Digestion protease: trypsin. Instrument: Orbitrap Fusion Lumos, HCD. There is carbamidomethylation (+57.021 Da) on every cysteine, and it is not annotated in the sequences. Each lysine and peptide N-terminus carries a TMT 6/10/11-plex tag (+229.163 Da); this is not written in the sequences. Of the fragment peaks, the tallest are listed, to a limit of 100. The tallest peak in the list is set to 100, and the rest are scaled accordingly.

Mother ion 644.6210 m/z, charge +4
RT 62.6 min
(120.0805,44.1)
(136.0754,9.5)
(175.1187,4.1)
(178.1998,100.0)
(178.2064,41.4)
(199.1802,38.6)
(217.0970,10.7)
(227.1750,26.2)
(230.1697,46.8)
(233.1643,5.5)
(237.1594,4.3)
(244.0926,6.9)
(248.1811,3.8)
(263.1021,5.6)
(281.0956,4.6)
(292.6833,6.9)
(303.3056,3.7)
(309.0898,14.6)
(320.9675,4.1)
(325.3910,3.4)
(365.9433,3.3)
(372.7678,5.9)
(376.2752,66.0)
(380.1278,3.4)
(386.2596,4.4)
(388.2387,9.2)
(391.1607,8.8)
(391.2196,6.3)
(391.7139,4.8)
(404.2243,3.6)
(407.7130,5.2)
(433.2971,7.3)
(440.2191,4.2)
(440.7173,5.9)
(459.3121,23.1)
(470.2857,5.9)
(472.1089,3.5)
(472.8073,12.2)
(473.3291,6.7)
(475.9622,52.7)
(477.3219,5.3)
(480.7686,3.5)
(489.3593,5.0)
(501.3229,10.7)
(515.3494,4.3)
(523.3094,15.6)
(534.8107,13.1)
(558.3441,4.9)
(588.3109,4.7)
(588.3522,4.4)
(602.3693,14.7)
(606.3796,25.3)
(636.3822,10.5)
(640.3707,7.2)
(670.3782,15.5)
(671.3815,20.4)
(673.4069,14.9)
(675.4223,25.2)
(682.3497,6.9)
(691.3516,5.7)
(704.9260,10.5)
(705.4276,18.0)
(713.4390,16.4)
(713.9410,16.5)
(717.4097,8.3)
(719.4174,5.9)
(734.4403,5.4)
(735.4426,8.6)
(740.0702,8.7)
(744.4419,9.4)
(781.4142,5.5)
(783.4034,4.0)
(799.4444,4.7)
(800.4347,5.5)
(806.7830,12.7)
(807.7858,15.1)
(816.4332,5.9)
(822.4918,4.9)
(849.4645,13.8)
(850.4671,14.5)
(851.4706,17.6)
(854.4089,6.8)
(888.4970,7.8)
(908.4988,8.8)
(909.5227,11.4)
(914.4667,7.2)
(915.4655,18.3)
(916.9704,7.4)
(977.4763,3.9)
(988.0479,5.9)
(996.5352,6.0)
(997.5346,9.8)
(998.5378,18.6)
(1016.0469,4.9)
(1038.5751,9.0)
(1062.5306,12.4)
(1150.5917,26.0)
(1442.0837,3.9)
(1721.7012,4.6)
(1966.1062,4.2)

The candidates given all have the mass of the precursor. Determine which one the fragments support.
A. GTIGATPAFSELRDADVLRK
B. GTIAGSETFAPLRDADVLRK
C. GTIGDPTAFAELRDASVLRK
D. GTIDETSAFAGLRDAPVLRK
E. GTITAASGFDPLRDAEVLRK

(E)

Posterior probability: 0.99
What each peak is: 376.28 is y1 | 372.77 is y4²⁺ | 472.81 is y6²⁺ | 713.44 is y10²⁺ | 475.96 is y10³⁺ | 388.24 is b2 | 501.32 is b3 | 602.37 is b4 | 673.41 is b5 | 744.44 is b6 | 888.50 is b8 | 1150.59 is b10 | 816.43 is b14²⁺ | 515.35 is y2-NH3 | 704.93 is y10-NH3²⁺ | 473.33 is a3 | 682.35 is int(PLRDAE) | 120.08 is Imm-F | 230.17 is tag ion | 713.94 is y10²⁺ M+1